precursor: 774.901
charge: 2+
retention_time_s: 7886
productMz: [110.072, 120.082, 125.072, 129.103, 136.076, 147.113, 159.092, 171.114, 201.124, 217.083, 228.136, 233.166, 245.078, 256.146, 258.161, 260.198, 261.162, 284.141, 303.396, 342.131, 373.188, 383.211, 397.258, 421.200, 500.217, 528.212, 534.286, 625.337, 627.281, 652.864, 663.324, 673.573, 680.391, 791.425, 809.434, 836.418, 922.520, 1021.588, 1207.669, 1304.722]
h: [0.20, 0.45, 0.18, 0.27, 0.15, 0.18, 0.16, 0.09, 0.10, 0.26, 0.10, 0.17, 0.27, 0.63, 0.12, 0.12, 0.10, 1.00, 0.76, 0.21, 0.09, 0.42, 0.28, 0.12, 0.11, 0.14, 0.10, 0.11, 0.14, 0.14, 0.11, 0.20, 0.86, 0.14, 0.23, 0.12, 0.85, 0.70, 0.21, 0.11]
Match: DEPWVLEPWHIK (99%)
Modifications: none
Calculated monoisotopic mass: 1547.7773 Da
Protein's organism: Drosophila melanogaster
Fragment assignments:
147.113	y1
260.198	y2
397.258	y3
680.391	y5
809.434	y6
922.520	y7
1021.588	y8
1207.669	y9
1304.722	y10
652.864	y10^2
245.078	b2
342.131	b3
528.212	b4
627.281	b5
129.103	y1-H2O
791.425	y6-H2O
217.083	a2
500.217	a4
256.146	internal PW-CO
284.141	internal PW
383.211	internal PWV
421.200	internal PWH
534.286	internal PWHI
625.337	internal PWVLE
110.072	imm H
159.092	imm W

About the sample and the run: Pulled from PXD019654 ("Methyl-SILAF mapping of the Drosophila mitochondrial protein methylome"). The material is from Drosophila melanogaster. Digestion: trypsin. How were the ions fragmented? By HCD.